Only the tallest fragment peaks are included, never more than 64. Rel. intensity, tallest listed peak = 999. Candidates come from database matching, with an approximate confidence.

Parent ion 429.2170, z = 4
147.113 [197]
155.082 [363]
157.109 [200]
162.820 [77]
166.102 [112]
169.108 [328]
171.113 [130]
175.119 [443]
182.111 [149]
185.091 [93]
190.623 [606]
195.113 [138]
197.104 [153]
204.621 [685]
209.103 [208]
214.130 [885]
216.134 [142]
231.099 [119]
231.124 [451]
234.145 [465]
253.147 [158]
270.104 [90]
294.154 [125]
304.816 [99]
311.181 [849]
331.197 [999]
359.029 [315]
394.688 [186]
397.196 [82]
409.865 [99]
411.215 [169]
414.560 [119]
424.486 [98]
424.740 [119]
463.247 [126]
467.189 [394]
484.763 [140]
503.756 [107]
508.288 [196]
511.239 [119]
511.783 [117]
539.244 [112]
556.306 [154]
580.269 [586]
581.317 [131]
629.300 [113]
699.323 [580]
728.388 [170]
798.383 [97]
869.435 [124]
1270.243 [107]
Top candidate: KHEEAIHAVAC[+57.0215]HPSK
Certainty: 0.99
Modifications: carbamidomethylation on C11
Chemical formula: C73H116N24O22S
Monoisotopic mass: 1712.8417 Da
Mass error: -1.6 ppm
Cleavages seen: 8 of 14
Source protein: Striatin-4 (STRN4, Q9NRL3)
Organism: Homo sapiens
Observed mass: 1712.839 Da
What each peak is: y3 = 331.197 | y6 = 699.323 | y2 = 234.145 | int. HEEA = 467.189 | y1 = 147.113 | y2-H2O = 216.134 | y8 = 869.435 | y3++ = 166.102 | y9++ = 503.756 | y7 = 798.383 | y14++++ = 397.196

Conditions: This one is from Homo sapiens. Sample details: material: primary meningeal cells; extract: tryptic digest, total proteome. Protease: trypsin. The instrument in this experiment was Q Exactive HF.